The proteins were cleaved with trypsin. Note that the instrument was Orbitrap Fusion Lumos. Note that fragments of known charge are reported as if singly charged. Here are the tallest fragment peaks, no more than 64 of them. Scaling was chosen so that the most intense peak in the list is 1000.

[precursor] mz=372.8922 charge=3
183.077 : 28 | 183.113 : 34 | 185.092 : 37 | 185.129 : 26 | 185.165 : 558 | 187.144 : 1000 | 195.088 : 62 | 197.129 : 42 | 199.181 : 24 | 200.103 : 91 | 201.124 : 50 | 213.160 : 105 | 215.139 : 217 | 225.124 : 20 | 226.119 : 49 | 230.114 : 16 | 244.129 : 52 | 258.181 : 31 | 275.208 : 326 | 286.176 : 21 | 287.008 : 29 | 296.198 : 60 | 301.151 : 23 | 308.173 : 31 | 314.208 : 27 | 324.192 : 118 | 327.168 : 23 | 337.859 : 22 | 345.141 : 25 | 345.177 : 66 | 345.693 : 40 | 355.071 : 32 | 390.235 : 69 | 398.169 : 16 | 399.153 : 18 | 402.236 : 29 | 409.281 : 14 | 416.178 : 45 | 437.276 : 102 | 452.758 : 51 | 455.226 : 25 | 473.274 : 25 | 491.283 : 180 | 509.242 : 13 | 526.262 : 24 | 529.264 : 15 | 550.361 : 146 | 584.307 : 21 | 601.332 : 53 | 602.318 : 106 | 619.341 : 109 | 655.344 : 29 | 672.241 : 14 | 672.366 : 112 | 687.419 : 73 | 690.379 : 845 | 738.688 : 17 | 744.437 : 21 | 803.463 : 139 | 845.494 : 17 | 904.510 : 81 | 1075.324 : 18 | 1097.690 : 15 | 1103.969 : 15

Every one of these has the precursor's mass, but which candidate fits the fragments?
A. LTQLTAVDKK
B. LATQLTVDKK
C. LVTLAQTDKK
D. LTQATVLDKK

LVTLAQTDKK (C). Matching b and y ions: 3 for A, 4 for B, 12 for C and 3 for D.

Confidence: 99%
Peak assignments: 275.208: y2; 390.235: y3; 491.283: y4; 619.341: y5; 690.379: y6; 345.693: y6 2+; 803.463: y7; 402.236: y7 2+; 904.510: y8; 452.758: y8 2+; 213.160: b2; 314.208: b3; 258.181: y2-NH3; 473.274: y4-H2O; 601.332: y5-H2O; 602.318: y5-NH3; 672.366: y6-H2O; 296.198: b3-H2O; 409.281: b4-H2O; 185.165: a2; 183.113: int(VT-H2O); 185.129: int(LA); 187.144: int(TL-CO); 197.129: int(TL-H2O); 200.103: int(AQ); 201.124: int(VT); 215.139: int(TL); 230.114: int(QT); 244.129: int(DK); 286.176: int(TLA); 301.151: int(AQT); 327.168: int(TDK-H2O); 345.141: int(QTD); 345.177: int(TDK); 416.178: int(AQTD)